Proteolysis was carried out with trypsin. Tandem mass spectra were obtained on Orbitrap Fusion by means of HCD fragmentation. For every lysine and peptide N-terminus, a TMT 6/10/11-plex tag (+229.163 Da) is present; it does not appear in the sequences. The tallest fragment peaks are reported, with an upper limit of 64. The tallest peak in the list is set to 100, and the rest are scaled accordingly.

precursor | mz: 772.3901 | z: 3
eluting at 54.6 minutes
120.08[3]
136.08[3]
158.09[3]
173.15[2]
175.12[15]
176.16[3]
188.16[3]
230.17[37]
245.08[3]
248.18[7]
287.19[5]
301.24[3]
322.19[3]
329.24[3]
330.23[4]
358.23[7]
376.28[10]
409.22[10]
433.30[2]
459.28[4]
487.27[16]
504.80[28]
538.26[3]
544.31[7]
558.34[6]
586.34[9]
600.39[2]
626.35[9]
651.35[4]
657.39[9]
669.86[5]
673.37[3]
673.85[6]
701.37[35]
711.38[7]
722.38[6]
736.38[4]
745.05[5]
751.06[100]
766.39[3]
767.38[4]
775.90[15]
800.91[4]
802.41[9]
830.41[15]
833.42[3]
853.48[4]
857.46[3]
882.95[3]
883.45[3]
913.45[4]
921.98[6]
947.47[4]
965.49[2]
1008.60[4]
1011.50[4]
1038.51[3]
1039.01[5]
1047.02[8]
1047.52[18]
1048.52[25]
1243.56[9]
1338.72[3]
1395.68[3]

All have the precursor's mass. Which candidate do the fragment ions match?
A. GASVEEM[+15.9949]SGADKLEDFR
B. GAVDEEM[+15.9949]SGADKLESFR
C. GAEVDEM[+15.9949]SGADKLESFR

Chosen: C (GAEVDEM[+15.9949]SGADKLESFR). Ion matches (b and y): 6 for A, 14 for B and 16 for C.

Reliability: 99%
Peak assignments: imm(F) = 120.08 | y1-17 = 158.09 | y1 = 175.12 | whole tag = 230.17 | b1 = 287.19 | y2 = 322.19 | a2 = 330.23 | b2 = 358.23 | y3 = 409.22 | a3 = 459.28 | b3 = 487.27 | y6^2 = 504.80 | y4 = 538.26 | a4 = 558.34 | b4 = 586.34 | int. KLE = 600.39 | y9^2 = 626.35 | y5 = 651.35 | y10^2 = 669.86 | a5 = 673.37 | b5 = 701.37 | precursor-64^3 = 751.06 | precursor-18^3 = 766.39 | a6 = 802.41 | b6 = 830.41 | b7-64 = 913.45 | y6 = 1008.60 | b11-64 = 1243.56 | y10 = 1338.72